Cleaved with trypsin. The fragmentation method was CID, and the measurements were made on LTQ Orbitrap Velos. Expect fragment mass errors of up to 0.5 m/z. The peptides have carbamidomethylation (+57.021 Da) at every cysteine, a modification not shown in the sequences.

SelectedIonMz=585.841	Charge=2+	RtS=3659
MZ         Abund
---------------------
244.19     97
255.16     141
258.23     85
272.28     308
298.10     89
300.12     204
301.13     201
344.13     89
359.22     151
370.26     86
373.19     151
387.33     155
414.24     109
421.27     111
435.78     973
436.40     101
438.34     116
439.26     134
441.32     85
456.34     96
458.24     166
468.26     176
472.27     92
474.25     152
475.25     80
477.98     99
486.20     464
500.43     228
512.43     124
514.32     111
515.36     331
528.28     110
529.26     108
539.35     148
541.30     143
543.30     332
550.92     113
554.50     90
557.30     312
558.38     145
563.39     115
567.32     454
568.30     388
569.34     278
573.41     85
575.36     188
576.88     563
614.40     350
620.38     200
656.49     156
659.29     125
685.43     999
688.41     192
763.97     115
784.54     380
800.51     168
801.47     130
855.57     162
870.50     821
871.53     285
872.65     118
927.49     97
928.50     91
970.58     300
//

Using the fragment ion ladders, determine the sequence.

A precursor at m/z 585.841 with charge 2+ means a neutral mass of 1169.667 Da.

y ions read from the C-terminal end; the starting point is water plus a proton (19.018):
y2 244.19: +225.17 = a gap consistent with K/Q + P
y4 414.24: +170.05 = a gap consistent with A + V, or G + L/I
y5 515.36: +101.12 = T
y6 614.40: +99.04 = V
y7 685.43: +71.03 = A
y8 784.54: +99.11 = V
y9 855.57: +71.03 = A
y10 970.58: +115.01 = D
Gap from the last y ion to MH+: 200.09 = a gap consistent with A + E, or L/I + S, or T + V

Here is the b series, read from the N-terminus and starting from a proton (1.007):
b? 387.33: +386.32 = residues left unassigned
b? 486.20: +98.87 = V
b? 557.30: +71.10 = A
b? 656.49: +99.19 = V
b? 870.50: +214.01 = a gap consistent with D + V, or L/I + T
b? 927.49: +56.99 = G
Gap from the last b ion to MH+ - H2O: 225.17 = a gap consistent with K/Q + P

The complement of y 414.24 lies 113.06 from b 870.50: L/I

Partial sequence: <gap 200.09>DAVAVTLG<gap 225.17>. Any L could be I.

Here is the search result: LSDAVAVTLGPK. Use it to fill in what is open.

200.09 Da is LS, whose residues add up to 200.116.
225.17 Da is PK, whose residues add up to 225.148.
Total: 1169.666 Da calculated, 1169.667 Da from the precursor.

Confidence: very high, 99%
Fragment assignments: 685.43 is y7; 870.50 is b9; 576.88 is precursor-H2O++; 486.20 is b5; 784.54 is y8; 614.40 is y6; 515.36 is y5; 557.30 is b6; 970.58 is y10; 871.53 is b9 iso1; 468.26 is b5-H2O; 458.24 is a5; 855.57 is y9; 656.49 is b7; 387.33 is b4; 359.22 is a4; 539.35 is b6-H2O; 558.38 is b6 iso1; 414.24 is y4; 927.49 is b10; 244.19 is y2; 298.10 is b3-H2O